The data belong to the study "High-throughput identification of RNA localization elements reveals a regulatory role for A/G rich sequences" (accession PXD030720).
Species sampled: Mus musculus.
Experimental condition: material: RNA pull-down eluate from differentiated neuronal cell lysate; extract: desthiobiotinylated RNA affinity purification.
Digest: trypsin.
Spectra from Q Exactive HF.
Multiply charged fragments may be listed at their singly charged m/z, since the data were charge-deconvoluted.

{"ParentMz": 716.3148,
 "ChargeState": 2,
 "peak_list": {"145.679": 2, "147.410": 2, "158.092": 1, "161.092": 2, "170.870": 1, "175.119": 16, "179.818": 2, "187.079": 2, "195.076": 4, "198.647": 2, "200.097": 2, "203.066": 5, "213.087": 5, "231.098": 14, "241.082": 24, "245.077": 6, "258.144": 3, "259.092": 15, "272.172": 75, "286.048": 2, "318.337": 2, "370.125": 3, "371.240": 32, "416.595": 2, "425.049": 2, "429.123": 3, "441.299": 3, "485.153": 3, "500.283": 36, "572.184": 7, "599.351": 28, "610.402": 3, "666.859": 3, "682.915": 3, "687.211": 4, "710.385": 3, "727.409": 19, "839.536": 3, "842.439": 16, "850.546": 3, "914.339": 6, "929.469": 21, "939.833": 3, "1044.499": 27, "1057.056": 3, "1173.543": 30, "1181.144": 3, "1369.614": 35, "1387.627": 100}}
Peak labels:
175.119  y1 +R
272.172  y2 +P
371.240  y3 +V
500.283  y4 +E
599.351  y5 +V
727.409  y6 +Q
842.439  y7 +D
929.469  y8 +S
1044.499  y9 +D
1173.543  y10 +E
259.092  b2 +EE
158.092  y1-17
710.385  y6-17
241.082  b2-18
370.125  b3-18
485.153  b4-18
572.184  b5-18
687.211  b6-18
914.339  b8-18
231.098  a2
203.066  int DS
245.077  int ED
Peptide call: EEEDSDQVEVPR
Probability correct: 0.99
Calculated monoisotopic mass: 1430.6161 Da
Intensity explained: 67%
Bond coverage: 10 of 11
Protein match: G patch domain-containing protein 1 (Gpatch1, Q9DBM1)
Taxon: Mus musculus